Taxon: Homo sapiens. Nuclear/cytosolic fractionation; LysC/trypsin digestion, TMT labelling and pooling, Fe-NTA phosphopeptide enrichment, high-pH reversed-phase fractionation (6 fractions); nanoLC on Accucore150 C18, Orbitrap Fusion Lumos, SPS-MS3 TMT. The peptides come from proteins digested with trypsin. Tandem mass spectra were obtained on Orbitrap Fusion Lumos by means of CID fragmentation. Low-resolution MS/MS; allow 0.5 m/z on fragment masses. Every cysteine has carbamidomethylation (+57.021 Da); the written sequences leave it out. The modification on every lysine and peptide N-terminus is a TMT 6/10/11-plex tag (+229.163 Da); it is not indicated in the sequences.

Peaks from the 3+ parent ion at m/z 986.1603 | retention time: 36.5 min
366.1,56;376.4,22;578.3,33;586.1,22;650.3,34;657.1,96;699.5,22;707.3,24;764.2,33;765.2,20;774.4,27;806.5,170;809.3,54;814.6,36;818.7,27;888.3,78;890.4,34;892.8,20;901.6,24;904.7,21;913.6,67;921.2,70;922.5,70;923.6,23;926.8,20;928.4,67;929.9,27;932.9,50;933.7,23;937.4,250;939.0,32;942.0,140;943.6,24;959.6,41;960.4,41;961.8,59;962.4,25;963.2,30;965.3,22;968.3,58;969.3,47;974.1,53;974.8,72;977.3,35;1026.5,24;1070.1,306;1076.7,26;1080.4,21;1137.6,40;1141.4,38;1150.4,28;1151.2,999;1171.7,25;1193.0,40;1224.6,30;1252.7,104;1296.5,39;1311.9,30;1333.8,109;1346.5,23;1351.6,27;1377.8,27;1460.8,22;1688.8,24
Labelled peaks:
y1	376.4
b7-H3PO4^2+	586.1
b8-H3PO4^2+	650.3
b8^2+	699.5
b10-H3PO4^2+	774.4
y6	922.5
y6 M+1	923.6
b14-H3PO4^2+	933.7
b13^2+	939.0
b17-H3PO4^2+	1076.7
b18-H3PO4^2+	1141.4
y10	1224.6
y14	1688.8
Rank 1: TKS[Phospho]ENGLEFTSSGSANTETTK
Posterior probability: 70%
Next best: T[Phospho]KSENGLEFTSSGSANTETTK - 25%
Same sequence; the site is what is uncertain.
Protein match: Non-selective voltage-gated ion channel VDAC1 (VDAC1, P21796)